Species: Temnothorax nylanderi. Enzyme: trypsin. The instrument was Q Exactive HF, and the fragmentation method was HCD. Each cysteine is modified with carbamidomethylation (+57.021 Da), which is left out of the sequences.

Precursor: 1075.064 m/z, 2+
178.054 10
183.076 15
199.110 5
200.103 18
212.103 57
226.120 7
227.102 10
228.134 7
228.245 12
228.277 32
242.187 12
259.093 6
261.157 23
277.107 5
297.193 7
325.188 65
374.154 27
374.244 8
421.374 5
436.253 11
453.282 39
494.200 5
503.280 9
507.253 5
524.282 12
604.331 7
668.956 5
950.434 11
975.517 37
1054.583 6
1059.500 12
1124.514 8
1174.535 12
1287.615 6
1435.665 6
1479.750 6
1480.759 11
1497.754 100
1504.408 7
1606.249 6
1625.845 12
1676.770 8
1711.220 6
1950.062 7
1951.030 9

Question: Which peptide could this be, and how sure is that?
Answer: AQPNLKPLLDYYETELNK (prob. 99%)

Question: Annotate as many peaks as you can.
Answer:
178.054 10 ?
183.076 15 b2-NH3
199.110 5 ?
200.103 18 b2
212.103 57 internal-PN
226.120 7 internal-QP
227.102 10 ?
228.134 7 internal-NL
228.245 12 ?
228.277 32 ?
242.187 12 internal-LK
259.093 6 ?
261.157 23 y2
277.107 5 ?
297.193 7 ?
325.188 65 internal-PNL
374.154 27 ?
374.244 8 y3
421.374 5 ?
436.253 11 ?
453.282 39 internal-PNLK
494.200 5 ?
503.280 9 y4
507.253 5 b5-NH3
524.282 12 b5
604.331 7 y5
668.956 5 ?
950.434 11 ?
975.517 37 y16++
1054.583 6 ?
1059.500 12 y8
1124.514 8 ?
1174.535 12 y9
1287.615 6 y10
1435.665 6 ?
1479.750 6 y12-H2O
1480.759 11 y12-H2O isotope
1497.754 100 y12
1504.408 7 ?
1606.249 6 ?
1625.845 12 y13
1676.770 8 ?
1711.220 6 ?
1950.062 7 ?
1951.030 9 ?

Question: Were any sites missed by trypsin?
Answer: None were missed.